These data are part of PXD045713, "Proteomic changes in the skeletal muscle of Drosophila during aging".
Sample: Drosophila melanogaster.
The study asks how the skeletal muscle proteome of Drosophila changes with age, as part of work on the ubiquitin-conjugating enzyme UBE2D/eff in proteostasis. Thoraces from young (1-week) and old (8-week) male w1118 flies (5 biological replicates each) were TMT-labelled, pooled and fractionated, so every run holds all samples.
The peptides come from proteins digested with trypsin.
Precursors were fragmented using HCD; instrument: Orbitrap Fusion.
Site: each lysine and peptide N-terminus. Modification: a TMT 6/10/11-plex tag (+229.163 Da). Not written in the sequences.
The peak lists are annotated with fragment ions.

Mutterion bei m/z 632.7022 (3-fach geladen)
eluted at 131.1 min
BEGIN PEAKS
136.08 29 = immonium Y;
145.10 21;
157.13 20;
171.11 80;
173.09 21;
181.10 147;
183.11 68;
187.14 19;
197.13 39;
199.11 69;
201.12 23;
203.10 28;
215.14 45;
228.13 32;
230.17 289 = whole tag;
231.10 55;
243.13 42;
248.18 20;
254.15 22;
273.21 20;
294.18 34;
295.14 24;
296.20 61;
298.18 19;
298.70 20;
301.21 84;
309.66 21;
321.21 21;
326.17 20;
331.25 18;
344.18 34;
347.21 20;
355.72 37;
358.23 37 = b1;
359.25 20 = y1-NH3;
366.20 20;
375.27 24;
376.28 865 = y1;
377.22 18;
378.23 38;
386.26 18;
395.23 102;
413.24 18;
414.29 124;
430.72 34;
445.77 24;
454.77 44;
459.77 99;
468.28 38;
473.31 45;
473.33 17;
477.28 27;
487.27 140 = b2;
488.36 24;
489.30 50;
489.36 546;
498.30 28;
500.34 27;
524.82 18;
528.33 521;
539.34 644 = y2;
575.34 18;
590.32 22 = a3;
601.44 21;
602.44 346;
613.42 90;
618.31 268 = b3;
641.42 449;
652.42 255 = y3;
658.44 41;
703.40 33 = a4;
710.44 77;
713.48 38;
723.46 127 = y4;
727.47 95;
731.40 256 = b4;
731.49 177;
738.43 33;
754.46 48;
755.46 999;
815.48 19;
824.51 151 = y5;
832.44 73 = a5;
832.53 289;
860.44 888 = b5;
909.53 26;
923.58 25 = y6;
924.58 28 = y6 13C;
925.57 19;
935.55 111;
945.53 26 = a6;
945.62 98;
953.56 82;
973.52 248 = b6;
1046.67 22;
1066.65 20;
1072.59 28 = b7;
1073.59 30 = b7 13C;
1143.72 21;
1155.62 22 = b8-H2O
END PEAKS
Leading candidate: QEMLEIVTAIYK
Assignment confidence: 99%
Mods: only the fixed ones; Theoretical neutral mass: 1895.0844 Da; Bonds covered: 11 of 11; From protein: Neurocalcin homolog (Nca, P42325); Species: Drosophila melanogaster; Neutral mass: 1895.085 Da